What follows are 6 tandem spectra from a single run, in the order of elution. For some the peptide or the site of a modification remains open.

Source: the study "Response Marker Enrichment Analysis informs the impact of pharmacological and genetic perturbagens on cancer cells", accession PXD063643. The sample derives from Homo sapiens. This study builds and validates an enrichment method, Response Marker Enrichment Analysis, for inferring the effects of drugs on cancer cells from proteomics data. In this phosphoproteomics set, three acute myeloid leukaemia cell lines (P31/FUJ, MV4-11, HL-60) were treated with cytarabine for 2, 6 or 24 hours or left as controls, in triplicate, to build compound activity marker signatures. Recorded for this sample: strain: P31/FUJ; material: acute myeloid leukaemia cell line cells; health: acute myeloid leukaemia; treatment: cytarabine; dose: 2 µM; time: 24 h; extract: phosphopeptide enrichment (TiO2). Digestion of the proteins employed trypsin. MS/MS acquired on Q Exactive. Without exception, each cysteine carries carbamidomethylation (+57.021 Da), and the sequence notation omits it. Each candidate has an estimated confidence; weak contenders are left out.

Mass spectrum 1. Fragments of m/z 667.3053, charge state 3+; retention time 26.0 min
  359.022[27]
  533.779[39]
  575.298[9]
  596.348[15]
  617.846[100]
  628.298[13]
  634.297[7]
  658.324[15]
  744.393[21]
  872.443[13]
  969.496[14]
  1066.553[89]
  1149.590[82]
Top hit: FSDSTSKT[+79.9663]PPQEELPTR
Estimated confidence: 80%
Fragment assignments: 533.779 [y9++], 575.298 [y10-H3PO4++], 744.393 [y6], 872.443 [y7], 969.496 [y8], 1066.553 [y9], 1149.590 [y10-H3PO4]

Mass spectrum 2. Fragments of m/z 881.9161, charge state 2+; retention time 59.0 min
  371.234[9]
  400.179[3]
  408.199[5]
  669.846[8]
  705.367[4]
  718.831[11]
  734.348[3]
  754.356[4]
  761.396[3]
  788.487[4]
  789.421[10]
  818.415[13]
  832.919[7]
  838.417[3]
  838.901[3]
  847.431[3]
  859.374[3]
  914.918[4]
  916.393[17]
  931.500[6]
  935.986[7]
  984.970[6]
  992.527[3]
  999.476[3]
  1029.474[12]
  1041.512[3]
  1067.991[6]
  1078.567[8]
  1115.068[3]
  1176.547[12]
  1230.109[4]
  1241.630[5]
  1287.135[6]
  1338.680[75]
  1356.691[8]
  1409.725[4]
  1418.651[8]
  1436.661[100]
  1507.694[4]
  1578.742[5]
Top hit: SPAAPYFLGSSFS[+79.9663]PVR
Estimated confidence: 75%
Other candidates: SPAAPYFLGSS[+79.9663]FSPVR (prob. 15%); SPAAPYFLGS[+79.9663]SFSPVR (prob. 10%)
The site of the modification is ambiguous.
Fragment assignments (first sequence): 371.234 [y3], 669.846 [y12-H3PO4++], 705.367 [y13-H3PO4++], 718.831 [y12++], 734.348 [b7], 754.356 [y13++], 761.396 [y7-H3PO4], 789.421 [y15-H3PO4++], 818.415 [y8-H3PO4], 832.919 [precursor-H3PO4++], 847.431 [b8], 859.374 [y7], 916.393 [y8], 931.500 [y9-H3PO4], 1029.474 [y9], 1078.567 [y10-H3PO4], 1176.547 [y10], 1241.630 [y11-H3PO4], 1338.680 [y12-H3PO4], 1409.725 [y13-H3PO4], 1418.651 [y12-H2O], 1436.661 [y12], 1507.694 [y13], 1578.742 [y14]

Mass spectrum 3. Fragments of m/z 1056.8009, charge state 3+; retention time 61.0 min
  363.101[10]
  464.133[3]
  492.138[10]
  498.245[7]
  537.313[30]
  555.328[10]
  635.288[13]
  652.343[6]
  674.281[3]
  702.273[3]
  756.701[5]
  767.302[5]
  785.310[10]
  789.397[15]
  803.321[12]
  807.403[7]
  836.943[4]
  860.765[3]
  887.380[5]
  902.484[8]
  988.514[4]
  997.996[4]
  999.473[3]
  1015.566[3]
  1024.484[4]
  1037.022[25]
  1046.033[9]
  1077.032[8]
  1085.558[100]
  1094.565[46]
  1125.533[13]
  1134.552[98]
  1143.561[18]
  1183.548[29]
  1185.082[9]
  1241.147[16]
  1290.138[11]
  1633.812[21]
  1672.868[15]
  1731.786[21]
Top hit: SCDEPLTPPPHS[+79.9663]PTSMLQLIHDPVS[+79.9663]PR
Estimated confidence: 60%
Other candidates: SCDEPLT[+79.9663]PPPHSPTSMLQLIHDPVS[+79.9663]PR (prob. 30%)
The site of the modification is ambiguous.
Fragment assignments (first sequence): 492.138 [b4], 537.313 [y5-H3PO4], 635.288 [y5], 652.343 [y6-H3PO4], 674.281 [a6], 702.273 [b6], 785.310 [b7-H2O], 789.397 [y7-H3PO4], 803.321 [b7], 836.943 [y15-H3PO4++], 887.380 [y7], 902.484 [y8-H3PO4], 1015.566 [y9-H3PO4], 1134.552 [y20-H3PO4++], 1183.548 [y20++], 1185.082 [y21-H3PO4++], 1290.138 [y23-H3PO4++], 1672.868 [y15-H3PO4]

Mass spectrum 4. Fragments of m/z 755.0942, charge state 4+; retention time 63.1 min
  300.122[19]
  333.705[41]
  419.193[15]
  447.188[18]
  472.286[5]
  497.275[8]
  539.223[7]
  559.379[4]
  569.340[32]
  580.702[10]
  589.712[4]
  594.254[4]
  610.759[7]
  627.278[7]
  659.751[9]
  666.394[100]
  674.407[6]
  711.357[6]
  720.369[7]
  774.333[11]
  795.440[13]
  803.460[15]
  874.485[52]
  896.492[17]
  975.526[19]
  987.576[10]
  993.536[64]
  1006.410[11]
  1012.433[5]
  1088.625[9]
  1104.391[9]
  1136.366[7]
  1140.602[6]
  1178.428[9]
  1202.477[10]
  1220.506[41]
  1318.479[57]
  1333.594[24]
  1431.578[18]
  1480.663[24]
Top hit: KTS[+79.9663]FDQDSDVDIFPSDFPTEPPSLPR
Estimated confidence: 45%
Other candidates: KT[+79.9663]SFDQDSDVDIFPSDFPTEPPSLPR (prob. 25%); KTSFDQDS[+79.9663]DVDIFPSDFPTEPPSLPR (prob. 15%)
The site of the modification is ambiguous.
Fragment assignments (first sequence): 300.122 [int. PSD], 333.705 [y6++], 447.188 [int. FPSD], 472.286 [y4], 497.275 [y9++], 569.340 [y5], 610.759 [b11-H3PO4++], 659.751 [b11++], 666.394 [y6], 711.357 [y13-H2O++], 720.369 [y13++], 795.440 [y7], 896.492 [y8], 975.526 [y9-H2O], 993.536 [y9], 1006.410 [b9-H3PO4], 1012.433 [b18-H3PO4++], 1104.391 [b9], 1140.602 [y10], 1220.506 [b11-H3PO4], 1318.479 [b11], 1333.594 [b12-H3PO4], 1431.578 [b12], 1480.663 [b13-H3PO4]

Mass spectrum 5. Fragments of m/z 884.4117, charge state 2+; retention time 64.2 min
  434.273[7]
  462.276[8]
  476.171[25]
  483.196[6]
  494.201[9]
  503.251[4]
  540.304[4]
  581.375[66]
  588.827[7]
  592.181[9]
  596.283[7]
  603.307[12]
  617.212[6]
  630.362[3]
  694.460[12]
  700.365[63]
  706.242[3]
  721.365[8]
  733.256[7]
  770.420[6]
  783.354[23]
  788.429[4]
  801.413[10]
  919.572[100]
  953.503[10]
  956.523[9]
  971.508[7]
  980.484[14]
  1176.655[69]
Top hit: [-17.0265]-QTS[+79.9663]PDPCPQLPLVPR
Estimated confidence: 75%
Other candidates: [-17.0265]-QT[+79.9663]SPDPCPQLPLVPR (prob. 15%)
The site of the modification is ambiguous.
Fragment assignments (first sequence): 540.304 [y9++], 581.375 [y5], 588.827 [y10++], 596.283 [int. PCPQL], 694.460 [y6], 919.572 [y8], 1176.655 [y10]

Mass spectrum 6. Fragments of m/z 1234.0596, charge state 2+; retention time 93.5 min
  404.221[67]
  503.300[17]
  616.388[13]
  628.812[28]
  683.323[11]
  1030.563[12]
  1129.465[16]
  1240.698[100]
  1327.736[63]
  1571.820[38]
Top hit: GAGWLS[+79.9663]EDEDSPLDALDLVWAK
Estimated confidence: 85%
Mods: phosphorylation on S6
Chemical formula: C107H160N25O40P
Fragment assignments: 503.300 [y4], 616.388 [y5], 683.323 [b7-H3PO4], 1030.563 [y9], 1129.465 [b11-H3PO4], 1240.698 [y11], 1327.736 [y12], 1571.820 [y14]